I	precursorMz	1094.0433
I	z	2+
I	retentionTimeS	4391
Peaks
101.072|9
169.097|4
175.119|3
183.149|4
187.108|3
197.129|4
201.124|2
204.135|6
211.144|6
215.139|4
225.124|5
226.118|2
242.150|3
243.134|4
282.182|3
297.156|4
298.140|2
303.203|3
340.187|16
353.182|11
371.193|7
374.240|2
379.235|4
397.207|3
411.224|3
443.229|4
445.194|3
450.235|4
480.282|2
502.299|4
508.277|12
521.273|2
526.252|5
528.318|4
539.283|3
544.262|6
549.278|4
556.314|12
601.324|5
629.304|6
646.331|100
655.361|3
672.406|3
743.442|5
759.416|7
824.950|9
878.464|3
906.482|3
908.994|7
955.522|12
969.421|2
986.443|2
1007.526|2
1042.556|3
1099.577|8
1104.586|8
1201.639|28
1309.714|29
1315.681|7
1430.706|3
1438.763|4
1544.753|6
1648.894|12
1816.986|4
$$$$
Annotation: y1 at 175.119, y4 at 549.278, y5 at 646.331, y6 at 759.416, y7 at 906.482, y8 at 1007.526, y9 at 1104.586, y10 at 1201.639, y10++ at 601.324, y11 at 1315.681, y12 at 1430.706, y13 at 1544.753, b2 at 187.108, b5 at 544.262, b9 at 986.443, y5-NH3 at 629.304, b2-H2O at 169.097, b3-H2O at 282.182, b4-H2O at 411.224, b5-H2O at 526.252, b9-NH3 at 969.421, IP-CO internal at 183.149, SL internal at 201.124, IP internal at 211.144, LE-CO internal at 215.139, LE-H2O internal at 225.124, LE internal at 243.134, PPTF internal at 443.229, SLED internal at 445.194, PPTFI internal at 556.314
Potential peptides:
  VSLEDVNDNPPTFIPPNYR	0.99
Monoisotopic mass: 2186.0644 Da | Neutral mass: 2186.072 Da | Order not fixed by the main ion series: V1-S2, L3-D5, P16-Y18

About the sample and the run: Sample origin: Homo sapiens. Experimental condition: material: bladder tissue; method: LC-MS/MS, Q Exactive HF. Enzymatic digestion was performed using trypsin. Fragmentation type: HCD.